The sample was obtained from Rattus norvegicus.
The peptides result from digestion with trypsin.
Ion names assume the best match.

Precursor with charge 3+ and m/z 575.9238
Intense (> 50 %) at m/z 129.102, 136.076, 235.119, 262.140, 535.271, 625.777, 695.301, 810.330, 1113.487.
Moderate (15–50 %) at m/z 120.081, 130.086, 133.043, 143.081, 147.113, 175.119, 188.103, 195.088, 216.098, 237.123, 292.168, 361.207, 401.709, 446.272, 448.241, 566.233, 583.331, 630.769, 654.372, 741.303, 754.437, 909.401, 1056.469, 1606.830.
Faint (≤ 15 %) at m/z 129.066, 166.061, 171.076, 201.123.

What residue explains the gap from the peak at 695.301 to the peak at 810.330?
The observed gap, 115.029, agrees with the residue mass of aspartate (D), 115.027.

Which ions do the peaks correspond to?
[(147.11, "y1 +K"), (262.14, "y2 +D"), (361.21, "y3 +V"), (448.24, "y4 +S"), (535.27, "y5 +S"), (695.30, "y6 +C[+57.0215]"), (810.33, "y7 +D"), (909.40, "y8 +V"), (1056.47, "y9 +F"), (1113.49, "y10 +G"), (625.78, "y11 2+ +H"), (216.10, "b2 +NT"), (129.10, "y1-H2O"), (130.09, "y1-NH3"), (188.10, "a2"), (195.09, "HG internal"), (235.12, "PH internal"), (120.08, "F immonium"), (133.04, "C(cam) immonium"), (136.08, "Y immonium")]

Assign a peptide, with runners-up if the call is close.
- NTYPHGFVDC[+57.0215]SSVDK 0.99

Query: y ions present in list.
y1, y2, y3, y4, y5, y6, y7, y8, y9, y10 and y11.